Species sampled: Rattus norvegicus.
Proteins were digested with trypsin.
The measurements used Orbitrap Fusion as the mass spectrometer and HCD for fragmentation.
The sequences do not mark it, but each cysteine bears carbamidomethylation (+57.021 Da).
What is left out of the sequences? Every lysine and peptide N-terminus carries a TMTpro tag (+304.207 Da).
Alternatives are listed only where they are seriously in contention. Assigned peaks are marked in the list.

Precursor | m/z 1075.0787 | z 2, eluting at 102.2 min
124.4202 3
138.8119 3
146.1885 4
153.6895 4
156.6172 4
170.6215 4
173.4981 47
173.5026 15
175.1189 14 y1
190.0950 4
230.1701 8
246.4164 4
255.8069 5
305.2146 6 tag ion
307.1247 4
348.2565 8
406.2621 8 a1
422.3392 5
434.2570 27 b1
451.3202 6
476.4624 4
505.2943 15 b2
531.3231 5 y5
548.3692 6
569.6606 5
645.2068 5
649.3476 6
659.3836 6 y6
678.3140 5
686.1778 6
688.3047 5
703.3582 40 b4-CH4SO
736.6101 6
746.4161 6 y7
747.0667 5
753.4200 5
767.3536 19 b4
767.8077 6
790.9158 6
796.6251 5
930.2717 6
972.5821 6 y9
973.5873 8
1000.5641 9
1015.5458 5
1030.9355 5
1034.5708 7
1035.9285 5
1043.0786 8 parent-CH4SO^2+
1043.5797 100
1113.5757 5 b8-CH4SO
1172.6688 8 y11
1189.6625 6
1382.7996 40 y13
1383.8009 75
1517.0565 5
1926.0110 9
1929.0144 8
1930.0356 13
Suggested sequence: EAM(+15.99)DPIAELLSQLSGVR
Posterior probability: 99%
Mods: oxidation on M3; Precursor mass error: +0.3 ppm; Bonds covered: 9 of 16; Precursor neutral mass: 2148.143 Da; Residues the ladder does not order: M3-D4, P5-I6, A7-E8, L13-V16